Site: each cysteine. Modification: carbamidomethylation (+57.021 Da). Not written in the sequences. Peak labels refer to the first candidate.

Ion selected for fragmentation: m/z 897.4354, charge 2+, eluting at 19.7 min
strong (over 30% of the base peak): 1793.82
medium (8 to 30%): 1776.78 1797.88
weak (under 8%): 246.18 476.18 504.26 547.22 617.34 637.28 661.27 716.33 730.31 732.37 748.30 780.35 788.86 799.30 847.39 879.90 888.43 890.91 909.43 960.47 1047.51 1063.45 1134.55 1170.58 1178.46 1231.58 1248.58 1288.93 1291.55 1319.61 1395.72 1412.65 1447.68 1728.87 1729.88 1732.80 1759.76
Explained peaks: no assignments
Candidate sequences: unknown

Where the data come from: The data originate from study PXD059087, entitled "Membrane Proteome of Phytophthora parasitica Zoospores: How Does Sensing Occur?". Organism(s): Phytophthora nicotianae. Recorded for this sample: material: zoospore flagella membrane fraction; time: zoospore stage; medium: V8 liquid medium, then 2% water agar for 7 days, zoospores released in water; extract: membrane-enriched (Mem-PER), SDS-PAGE gel band in-gel tryptic digest. Digestion: trypsin. The mass spectrometer used for acquisition was timsTOF Pro.